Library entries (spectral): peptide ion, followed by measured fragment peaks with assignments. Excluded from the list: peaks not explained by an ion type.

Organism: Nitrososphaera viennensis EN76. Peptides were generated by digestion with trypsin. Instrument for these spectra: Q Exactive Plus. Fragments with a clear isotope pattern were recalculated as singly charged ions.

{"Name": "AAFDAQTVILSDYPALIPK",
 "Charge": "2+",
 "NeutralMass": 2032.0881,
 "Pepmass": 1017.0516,
 "mz": [143.081, 147.113, 169.097, 183.150, 200.101, 211.144, 226.156, 244.165, 263.102, 282.183, 334.141, 357.250, 395.263, 405.176, 448.219, 462.200, 470.339, 476.215, 604.275, 638.425, 687.304, 705.323, 786.372, 801.489, 899.460, 916.513, 1003.549, 1116.628, 1229.702, 1328.773, 1429.828],
 "int": [5, 6, 3, 3, 3, 3, 18, 100, 20, 19, 9, 22, 8, 26, 6, 5, 4, 18, 6, 26, 13, 4, 22, 21, 4, 9, 34, 43, 30, 6, 33],
 "annotation": ["b2", "y1", "int. PA", "int. IP-CO", "int. AQ", "int. IP", "y2-H2O", "y2", "int. FD", "int. PAL", "int. AFD", "y3", "int. PALI", "b4", "a5", "int. FDAQ", "y4", "b5", "b6", "y6", "b7-H2O", "b7", "b8-H2O", "y7", "b9-H2O", "y8", "y9", "y10", "y11", "y12", "y13"]}
Match confidence: 99%

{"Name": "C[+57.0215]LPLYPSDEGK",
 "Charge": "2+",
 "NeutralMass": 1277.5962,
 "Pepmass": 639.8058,
 "mz": [102.055, 129.102, 130.087, 133.043, 136.076, 147.113, 183.149, 204.134, 211.144, 246.127, 274.122, 300.117, 374.209, 503.247, 614.282, 632.288, 795.353, 1005.487],
 "int": [4, 21, 6, 8, 2, 8, 20, 2, 20, 100, 16, 1, 8, 7, 2, 39, 23, 31],
 "annotation": ["E immonium", "y1-H2O", "y1-NH3", "a1", "Y immonium", "y1", "int. LP-CO", "y2", "int. LP", "a2", "b2", "int. PSD", "int. PLY", "y9(2+)", "y6-H2O", "y6", "y7", "y9"]}
Match confidence: 99%

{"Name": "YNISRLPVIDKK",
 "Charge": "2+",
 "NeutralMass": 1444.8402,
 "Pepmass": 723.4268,
 "mz": [129.102, 130.086, 136.076, 147.113, 244.129, 257.198, 275.208, 278.114, 390.232, 503.318, 714.424, 747.410, 943.531, 1056.612, 1171.644, 1299.717],
 "int": [98, 11, 19, 31, 23, 5, 75, 16, 10, 5, 9, 8, 25, 31, 100, 8],
 "annotation": ["y1-H2O", "y1-NH3", "Y immonium", "y1", "int. DK", "y2-H2O", "y2", "b2", "y3", "y4", "p-H2O(2+)", "b6", "b8", "b9", "b10", "b11"]}
Match confidence: 99%

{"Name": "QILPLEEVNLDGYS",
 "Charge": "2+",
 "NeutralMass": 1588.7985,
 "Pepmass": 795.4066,
 "mz": [136.076, 183.149, 193.097, 200.140, 201.123, 211.145, 214.118, 214.155, 221.092, 224.139, 225.124, 228.134, 229.118, 242.150, 269.114, 286.139, 308.124, 325.151, 336.120, 337.223, 340.186, 343.160, 355.233, 400.183, 469.230, 565.374, 568.299, 682.338, 694.413, 805.452, 806.428, 823.458, 922.516, 1018.552, 1036.568, 1304.677, 1321.708],
 "int": [100, 4, 15, 5, 1, 3, 4, 14, 5, 3, 1, 6, 3, 17, 7, 3, 6, 2, 4, 5, 10, 4, 10, 1, 14, 2, 10, 7, 1, 1, 1, 7, 4, 1, 5, 1, 2],
 "annotation": ["Y immonium", "int. LP-CO", "int. GY-CO", "int. NL-CO", "int. EV-CO", "int. LP", "int. VN", "a2", "int. GY", "b2-H2O", "b2-NH3", "int. NL", "int. EV", "b2", "y2", "int. LDG", "y3-H2O", "int. EVN-H2O", "int. DGY", "b3-H2O", "int. PLE", "int. EVN", "b3", "int. NLDG", "int. PLEE", "b5", "int. PLEEV", "int. PLEEVN", "b6", "b7-H2O", "b7-NH3", "b7", "b8", "b9-H2O", "b9", "b12-NH3", "b12"]}
Match confidence: 99%